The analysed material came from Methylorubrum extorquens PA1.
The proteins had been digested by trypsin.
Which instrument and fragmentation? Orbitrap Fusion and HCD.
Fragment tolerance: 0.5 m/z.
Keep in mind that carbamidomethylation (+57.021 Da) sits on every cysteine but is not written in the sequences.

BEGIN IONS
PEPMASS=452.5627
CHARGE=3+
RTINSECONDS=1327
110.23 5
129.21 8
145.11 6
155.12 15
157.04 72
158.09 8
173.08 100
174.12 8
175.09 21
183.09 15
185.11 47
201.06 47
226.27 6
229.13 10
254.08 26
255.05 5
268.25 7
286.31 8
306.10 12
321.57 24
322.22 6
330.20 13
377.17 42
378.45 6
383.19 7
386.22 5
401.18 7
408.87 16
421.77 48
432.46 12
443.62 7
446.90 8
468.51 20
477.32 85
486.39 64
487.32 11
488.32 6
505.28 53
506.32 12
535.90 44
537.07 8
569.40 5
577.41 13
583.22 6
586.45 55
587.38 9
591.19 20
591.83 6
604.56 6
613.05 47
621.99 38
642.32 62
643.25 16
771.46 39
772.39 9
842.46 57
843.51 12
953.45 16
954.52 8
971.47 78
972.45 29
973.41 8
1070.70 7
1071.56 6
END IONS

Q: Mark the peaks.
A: y1+ at 175.09, y2+ at 306.10, y3+ at 377.17, y4+ at 505.28, y5+ at 642.32, y5++ at 321.57, y6+ at 771.46, y6++ at 386.22, y7+ at 842.46, y7++ at 421.77, y8+ at 971.47, y8++ at 486.39, y9++ at 535.90, y10++ at 586.45, y11++ at 621.99, b2+ at 185.11, b3+ at 286.31, b11++ at 591.19, y8-H2O+ at 953.45, y10-H2O++ at 577.41, b3-H2O+ at 268.25, y1-H2O+ or a2+ at 157.04, precursor-H2O+++ at 446.90, imm H at 110.23, y4+ isotope at 506.32, y5+ isotope at 643.25, y6+ isotope at 772.39, y7+ isotope at 843.51, y8-H2O+ isotope at 954.52, y8+ isotope at 972.45

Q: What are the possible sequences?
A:
- IATVEAEHQAMR (0.99)

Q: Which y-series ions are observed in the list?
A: y1, y2, y3, y4, y5, y6, y7, y8, y9, y10 and y11.

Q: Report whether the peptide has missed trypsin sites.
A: Missed sites: 0.

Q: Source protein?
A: CBS domain-containing protein (KEC54_12770, A0AAX3WL81), residues 126 to 137 (not unique: other genes encoding it, 2).